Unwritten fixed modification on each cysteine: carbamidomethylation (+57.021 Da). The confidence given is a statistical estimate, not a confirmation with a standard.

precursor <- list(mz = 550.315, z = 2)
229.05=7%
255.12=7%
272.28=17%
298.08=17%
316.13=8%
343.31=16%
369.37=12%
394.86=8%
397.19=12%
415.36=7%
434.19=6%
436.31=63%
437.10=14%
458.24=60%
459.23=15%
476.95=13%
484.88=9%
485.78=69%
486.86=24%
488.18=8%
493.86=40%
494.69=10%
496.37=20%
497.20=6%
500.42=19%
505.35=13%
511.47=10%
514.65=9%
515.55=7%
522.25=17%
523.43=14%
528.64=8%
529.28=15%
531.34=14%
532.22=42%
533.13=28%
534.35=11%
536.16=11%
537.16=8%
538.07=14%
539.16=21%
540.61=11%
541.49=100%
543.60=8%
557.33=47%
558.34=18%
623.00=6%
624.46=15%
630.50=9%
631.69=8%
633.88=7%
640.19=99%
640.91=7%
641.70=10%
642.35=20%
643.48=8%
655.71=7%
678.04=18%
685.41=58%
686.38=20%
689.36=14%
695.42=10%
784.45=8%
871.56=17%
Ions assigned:
y3: 458.24
y4: 557.33
y5: 685.41
y5(2+): 343.31
y6: 784.45
y7: 871.56
y7(2+): 436.31
y8(2+): 493.86
b2: 229.05
b3: 316.13
b4: 415.36
b6: 642.35
y2-17: 255.12
b3-18: 298.08
b4-18: 397.19
b6-18: 624.46
y2 or b5(2+): 272.28
precursor-18(2+): 541.49
y3 isotope: 459.23
y4 isotope: 558.34
b6 isotope: 643.48
y5 isotope: 686.38
Candidates:
1. IDSVKVWPR, probability 0.99
Modifications: none | Elemental formula: C51H82N14O13 | Monoisotopic mass: 1098.6186 Da | Matched intensity: 46% | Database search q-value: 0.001 | Protein: Alpha-2-HS-glycoprotein (AHSG, P12763) | Location: 63-71

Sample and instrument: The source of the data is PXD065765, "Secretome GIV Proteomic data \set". Sampled organism(s): Grouper iridovirus. Conditions of this sample: strain: grouper kidney (GK) cell line; material: culture supernatant (secretome); treatment: Grouper iridovirus infection; dose: MOI 0.1; time: 24 hours post infection; extract: 0.1 µm filtered, 3 kDa concentrated supernatant proteins. Protein digestion was performed with trypsin. Instrument: LTQ Orbitrap Velos (fragmentation by CID). Fragments were measured at unit resolution, so match them within 0.5 m/z.